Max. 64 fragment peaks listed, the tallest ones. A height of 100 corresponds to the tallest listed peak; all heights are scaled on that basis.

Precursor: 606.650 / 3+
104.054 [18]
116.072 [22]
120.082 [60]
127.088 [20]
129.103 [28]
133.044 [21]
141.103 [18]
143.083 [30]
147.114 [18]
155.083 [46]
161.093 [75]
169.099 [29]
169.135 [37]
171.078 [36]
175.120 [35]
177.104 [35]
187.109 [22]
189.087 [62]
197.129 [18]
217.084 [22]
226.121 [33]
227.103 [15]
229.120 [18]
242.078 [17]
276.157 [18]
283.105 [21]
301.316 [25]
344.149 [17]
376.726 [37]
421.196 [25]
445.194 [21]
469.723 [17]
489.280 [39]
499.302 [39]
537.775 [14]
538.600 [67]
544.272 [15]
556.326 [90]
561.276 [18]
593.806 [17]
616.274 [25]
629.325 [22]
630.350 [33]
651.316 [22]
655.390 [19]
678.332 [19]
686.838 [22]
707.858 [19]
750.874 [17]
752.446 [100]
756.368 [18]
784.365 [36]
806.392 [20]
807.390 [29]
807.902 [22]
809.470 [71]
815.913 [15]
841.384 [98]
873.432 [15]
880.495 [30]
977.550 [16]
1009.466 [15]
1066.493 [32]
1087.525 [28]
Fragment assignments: 175.120: y1 | 226.121: internal-GPA | 376.726: y8^2+ | 421.196: b9^2+ | 469.723: b10^2+ | 489.280: y11^2+ | 499.302: y5 | 556.326: y6 | 616.274: b6 | 630.350: y15^2+ | 651.316: b15-18^2+ | 655.390: y7 | 752.446: y8 | 756.368: a8 | 784.365: b8 | 809.470: y9 | 841.384: b9 | 880.495: y10 | 977.550: y11 | 1009.466: b11 | 1066.493: b12
Top hit: DRGETGPAGPAGPVGPVGAR
Conf.: 99%
Formula: C76H124N26O26
Theoretical neutral mass: 1816.9180 Da
Backbone bonds with an ion: 11 of 19
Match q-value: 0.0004
Protein match: Collagen alpha-1(I) chain (COL1A1, P02452)
Position in protein: 1065-1084
Species: Homo sapiens
Order taken from the database: D1-T5, P7-A8, P16-A19

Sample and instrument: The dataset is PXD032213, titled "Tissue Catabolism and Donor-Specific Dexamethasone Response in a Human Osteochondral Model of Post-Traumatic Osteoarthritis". The sample analysed here came from Homo sapiens. Sample conditions: material: explant culture medium; clinical group: normal (Collins grade 0-1); treatment: mechanical injury + TNF-alpha/IL-6/sIL-6R; dose: 60% strain impact; 25 ng/mL TNF-alpha + 50 ng/mL IL-6 + 250 ng/mL sIL-6R; time: pooled medium days 3-21; medium: low-glucose phenol red-free DMEM. Proteins were subjected to digestion with trypsin. The fragmentation method was HCD, and the measurements were made on Q Exactive HF-X.